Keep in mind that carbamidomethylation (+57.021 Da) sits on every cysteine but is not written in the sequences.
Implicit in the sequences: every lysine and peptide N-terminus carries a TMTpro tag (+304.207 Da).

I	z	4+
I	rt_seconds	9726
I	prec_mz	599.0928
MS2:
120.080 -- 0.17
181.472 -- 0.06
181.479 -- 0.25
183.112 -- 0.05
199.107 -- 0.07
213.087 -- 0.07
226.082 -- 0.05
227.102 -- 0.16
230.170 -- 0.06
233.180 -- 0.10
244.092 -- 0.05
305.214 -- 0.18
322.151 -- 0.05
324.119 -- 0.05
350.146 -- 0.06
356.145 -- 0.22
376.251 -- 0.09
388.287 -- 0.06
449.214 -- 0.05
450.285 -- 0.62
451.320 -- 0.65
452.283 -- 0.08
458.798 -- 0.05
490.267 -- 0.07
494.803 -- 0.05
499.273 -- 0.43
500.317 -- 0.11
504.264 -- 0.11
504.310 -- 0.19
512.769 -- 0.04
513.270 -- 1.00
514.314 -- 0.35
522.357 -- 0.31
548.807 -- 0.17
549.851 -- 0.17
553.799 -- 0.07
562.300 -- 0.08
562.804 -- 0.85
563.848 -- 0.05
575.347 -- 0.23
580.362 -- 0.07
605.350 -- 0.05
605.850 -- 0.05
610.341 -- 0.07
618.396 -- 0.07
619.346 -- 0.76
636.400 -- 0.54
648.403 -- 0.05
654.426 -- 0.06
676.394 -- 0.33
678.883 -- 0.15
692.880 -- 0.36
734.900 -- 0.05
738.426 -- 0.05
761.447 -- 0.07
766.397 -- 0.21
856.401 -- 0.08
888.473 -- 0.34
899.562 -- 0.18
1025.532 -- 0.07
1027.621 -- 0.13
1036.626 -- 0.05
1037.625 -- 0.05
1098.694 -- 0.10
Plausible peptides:
- AQATPDHVLFM[Oxidation]LLNAK	high, 99%
Modified residues: oxidation on M11; Elemental formula: C96[13C]14H179N23[15N]4O29S; Monoisotopic mass: 2392.3434 Da; Explained intensity: 60%; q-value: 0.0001; Residues whose order the peaks leave open: P5-D6
Peak labels:
y(1) 451.320
y(2) 522.357
y(3) 636.400
b(1) 376.251
b(2) 504.310
b(3) 575.347
b(4) 676.394
b(6) 888.473
b(7) 1025.532
b(7) 2+ 513.270
b(8) 2+ 562.804
b(9) 2+ 619.346
b(10) 2+ 692.880
b(11) 2+ 766.397
b(7)-H2O 2+ 504.264
b(8)-H2O 2+ 553.799
b(9)-H2O 2+ 610.341
a(4) 648.403
int TP 199.107
int PD 213.087
int PDH 350.146
int PDHV 449.214
int PDHVL 562.300
imm. F 120.080
whole tag 305.214

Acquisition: Organisms in this study: Homo sapiens and Mus musculus. The sample: run type: fraction series; material: hippocampus; tmt channels: wild type and Crbn knockout mice (4 each); fraction: 14. The digestion used trypsin. Peptides were fragmented with HCD and the spectra were recorded on Orbitrap Eclipse.